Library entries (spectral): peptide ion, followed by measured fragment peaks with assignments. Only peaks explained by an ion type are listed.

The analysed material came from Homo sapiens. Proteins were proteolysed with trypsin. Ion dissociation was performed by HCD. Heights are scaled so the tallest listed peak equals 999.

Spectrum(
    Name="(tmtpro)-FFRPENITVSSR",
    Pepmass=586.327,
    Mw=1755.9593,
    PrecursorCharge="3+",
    x=[1002.519, 175.119, 120.081, 549.298, 776.424, 452.284, 158.092, 738.425, 112.087, 655.365, 548.299, 332.156, 245.124, 1288.660, 662.383, 349.183, 646.360, 448.252, 599.353, 378.230, 1141.593, 905.466, 341.145, 262.152, 985.500, 580.323, 604.841, 984.507, 227.102, 759.399, 704.898, 491.277, 748.416, 783.411, 653.348, 199.108, 887.455],
    relInt=[999, 568, 364, 326, 316, 271, 237, 235, 227, 221, 180, 162, 151, 148, 142, 131, 112, 109, 109, 108, 103, 102, 99, 96, 93, 90, 89, 87, 85, 76, 62, 61, 61, 59, 48, 48, 48],
    ann=["y9", "y1", "immonium F", "y5", "y7", "b1", "y1-NH3", "b3-NH3", "immonium R-NH3", "b8^2", "b6^2", "y3-NH3", "y2-NH3", "y11-NH3", "y6", "y3", "b8-H2O^2", "y4", "b2", "b3^2", "y10-NH3", "y8", "internal PEN", "y2", "y9-NH3", "precursor-H2O^3", "b7^2", "y9-H2O", "internal PE", "y7-NH3", "b9^2", "b5^2", "b10^2", "b11-NH3^2", "y11^2", "internal PE-CO", "y8-H2O"]
)
Reliability: 0.99

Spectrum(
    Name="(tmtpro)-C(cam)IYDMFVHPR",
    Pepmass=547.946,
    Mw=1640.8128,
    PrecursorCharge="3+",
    x=[136.076, 465.246, 120.081, 856.420, 110.071, 578.330, 272.172, 305.215, 655.366, 508.298, 786.406, 409.230, 175.119, 901.434, 255.145, 550.335, 437.251, 987.462, 1064.495, 279.098, 205.119, 384.205, 392.204, 741.391, 235.119, 237.135, 491.278, 1134.524, 158.092],
    relInt=[999, 874, 635, 521, 464, 461, 416, 386, 338, 315, 277, 248, 246, 236, 160, 142, 117, 100, 98, 97, 81, 70, 56, 55, 49, 42, 41, 38, 38],
    ann=["immonium Y", "b1", "immonium F", "b4", "immonium H", "b2", "y2", "whole tag", "y5", "y4", "y6", "y3", "y1", "y7", "y2-NH3", "a2", "a1", "b5", "y8", "internal YD", "y3^2", "internal FVH", "y3-NH3", "b3", "internal HP", "internal VH", "y4-NH3", "b6", "y1-NH3"]
)
Reliability: 0.99

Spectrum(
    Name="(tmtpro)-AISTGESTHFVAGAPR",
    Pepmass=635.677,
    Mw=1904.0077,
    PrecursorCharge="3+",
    x=[110.071, 717.402, 570.334, 471.266, 255.145, 854.459, 863.482, 489.338, 175.119, 734.435, 1051.560, 376.252, 594.812, 305.215, 1033.547, 950.508, 1416.691, 400.232, 576.367, 427.734, 548.375, 677.414, 272.171, 1042.541, 955.509, 1228.604, 285.134, 1329.651, 932.501, 257.139, 348.257, 1023.562, 585.810, 120.080, 1529.759, 158.092],
    relInt=[999, 714, 487, 319, 302, 254, 192, 183, 173, 165, 158, 147, 137, 134, 134, 124, 123, 119, 118, 100, 99, 96, 95, 90, 70, 69, 68, 64, 61, 61, 60, 60, 54, 48, 48, 47],
    ann=["immonium H", "y7", "y6", "y5", "y2-NH3", "y8", "b6", "b2", "y1", "b5", "b8", "b1", "b9^2", "whole tag", "b8-H2O", "b7", "y14", "y4", "b3", "y8^2", "a3", "b4", "y2", "y10", "y9", "y12", "internal HF", "y13", "b7-H2O", "internal HF-CO", "a1", "a8", "b9-H2O^2", "immonium F", "y15", "y1-NH3"]
)
Reliability: 0.99